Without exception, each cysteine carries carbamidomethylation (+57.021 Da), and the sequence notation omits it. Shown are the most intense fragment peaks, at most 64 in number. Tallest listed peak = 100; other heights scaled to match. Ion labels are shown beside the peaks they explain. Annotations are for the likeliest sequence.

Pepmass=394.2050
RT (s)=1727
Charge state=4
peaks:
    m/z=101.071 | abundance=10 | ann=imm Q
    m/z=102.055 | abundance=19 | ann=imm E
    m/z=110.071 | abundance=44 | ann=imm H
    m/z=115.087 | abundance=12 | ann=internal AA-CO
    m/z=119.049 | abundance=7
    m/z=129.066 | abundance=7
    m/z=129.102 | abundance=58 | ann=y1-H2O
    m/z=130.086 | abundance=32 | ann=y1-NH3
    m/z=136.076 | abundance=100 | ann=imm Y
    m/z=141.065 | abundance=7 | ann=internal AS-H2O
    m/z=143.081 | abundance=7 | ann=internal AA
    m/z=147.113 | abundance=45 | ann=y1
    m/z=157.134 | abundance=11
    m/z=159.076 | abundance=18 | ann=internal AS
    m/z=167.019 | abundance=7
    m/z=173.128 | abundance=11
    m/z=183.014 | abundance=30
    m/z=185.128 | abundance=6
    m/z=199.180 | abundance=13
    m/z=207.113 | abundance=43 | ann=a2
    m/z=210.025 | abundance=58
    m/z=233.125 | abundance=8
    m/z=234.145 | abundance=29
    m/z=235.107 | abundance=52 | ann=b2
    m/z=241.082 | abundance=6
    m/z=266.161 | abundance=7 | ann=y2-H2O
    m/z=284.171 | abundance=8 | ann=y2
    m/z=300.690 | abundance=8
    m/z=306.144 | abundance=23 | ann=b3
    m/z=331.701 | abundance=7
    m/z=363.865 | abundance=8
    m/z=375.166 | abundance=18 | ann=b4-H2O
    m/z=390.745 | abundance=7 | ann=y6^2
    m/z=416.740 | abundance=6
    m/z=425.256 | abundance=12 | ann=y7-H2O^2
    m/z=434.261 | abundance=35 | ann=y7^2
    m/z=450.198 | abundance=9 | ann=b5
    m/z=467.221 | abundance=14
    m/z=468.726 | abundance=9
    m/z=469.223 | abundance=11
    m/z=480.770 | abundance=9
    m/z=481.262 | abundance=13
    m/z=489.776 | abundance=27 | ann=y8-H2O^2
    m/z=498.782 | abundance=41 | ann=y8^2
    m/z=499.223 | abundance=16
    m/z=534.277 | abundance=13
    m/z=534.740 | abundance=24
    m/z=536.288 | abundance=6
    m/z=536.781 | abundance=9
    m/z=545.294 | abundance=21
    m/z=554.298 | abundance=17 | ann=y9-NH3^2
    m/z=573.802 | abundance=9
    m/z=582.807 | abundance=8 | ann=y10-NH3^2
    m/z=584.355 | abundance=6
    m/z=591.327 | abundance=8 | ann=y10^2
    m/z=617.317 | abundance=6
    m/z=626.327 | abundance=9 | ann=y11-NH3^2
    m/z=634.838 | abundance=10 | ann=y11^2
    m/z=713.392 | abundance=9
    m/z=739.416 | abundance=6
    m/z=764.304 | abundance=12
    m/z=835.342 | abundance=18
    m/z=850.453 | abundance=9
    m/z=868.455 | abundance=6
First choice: YAASGQESLRLNHK (90%)
Modified residues: none | Calculated monoisotopic mass: 1572.8009 Da | Error: -6.3 ppm | Bond coverage: 9 of 13 | Protein: Rho GTPase-activating protein 32 (ARHGAP32, A7KAX9) | Position in protein: 1927-1940 | Organism: Homo sapiens | Order not shown by the fragments: Y1-A2, L9-N12

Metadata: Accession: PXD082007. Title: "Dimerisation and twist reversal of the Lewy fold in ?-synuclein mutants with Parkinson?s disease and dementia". The sample under study is from Homo sapiens. Sample details: material: brain; extract: sarkosyl-insoluble fraction; clinical group: Parkinson's disease; method: label-free LC-MS/MS, Q Exactive Plus. Proteins were subjected to digestion with trypsin. Fragmentation mode: HCD.